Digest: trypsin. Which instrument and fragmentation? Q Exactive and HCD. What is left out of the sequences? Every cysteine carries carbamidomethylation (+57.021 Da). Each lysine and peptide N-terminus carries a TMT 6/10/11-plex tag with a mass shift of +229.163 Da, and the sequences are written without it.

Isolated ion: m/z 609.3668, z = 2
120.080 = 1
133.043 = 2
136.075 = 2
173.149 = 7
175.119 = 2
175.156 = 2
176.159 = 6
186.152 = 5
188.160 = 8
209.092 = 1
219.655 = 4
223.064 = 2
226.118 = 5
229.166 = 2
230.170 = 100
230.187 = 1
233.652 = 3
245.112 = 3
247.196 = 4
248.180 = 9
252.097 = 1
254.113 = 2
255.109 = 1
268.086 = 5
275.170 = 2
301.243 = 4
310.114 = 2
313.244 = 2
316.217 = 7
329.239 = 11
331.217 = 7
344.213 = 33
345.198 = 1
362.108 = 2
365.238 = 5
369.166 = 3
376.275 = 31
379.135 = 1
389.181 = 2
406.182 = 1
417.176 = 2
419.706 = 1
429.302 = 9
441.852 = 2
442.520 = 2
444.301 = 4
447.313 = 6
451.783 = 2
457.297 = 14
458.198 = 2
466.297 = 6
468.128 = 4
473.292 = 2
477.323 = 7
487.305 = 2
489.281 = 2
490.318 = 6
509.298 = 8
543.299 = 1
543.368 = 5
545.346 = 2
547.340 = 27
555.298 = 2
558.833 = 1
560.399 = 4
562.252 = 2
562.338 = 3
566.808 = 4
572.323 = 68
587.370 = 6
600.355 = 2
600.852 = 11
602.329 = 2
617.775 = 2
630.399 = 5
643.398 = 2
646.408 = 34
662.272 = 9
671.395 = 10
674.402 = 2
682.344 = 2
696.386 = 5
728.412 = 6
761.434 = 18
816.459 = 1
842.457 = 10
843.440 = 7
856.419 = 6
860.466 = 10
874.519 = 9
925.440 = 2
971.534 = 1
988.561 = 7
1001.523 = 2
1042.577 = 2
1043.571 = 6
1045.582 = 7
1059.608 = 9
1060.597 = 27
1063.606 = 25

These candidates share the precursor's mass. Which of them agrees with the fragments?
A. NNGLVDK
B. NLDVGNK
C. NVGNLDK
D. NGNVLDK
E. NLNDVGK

Option B.

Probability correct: 0.99
What each peak is:
whole tag 230.170
a1 316.217
b1 344.213
y1 376.275
a2 429.302
b2 457.297
y2-NH3 473.292
y2 490.318
y3 547.340
b3-NH3 555.298
b3 572.323
p-H2O²⁺ 600.355
p-NH3²⁺ 600.852
a4 643.398
y4 646.408
b4 671.395
b5 728.412
y5 761.434
b6 842.457
y6 874.519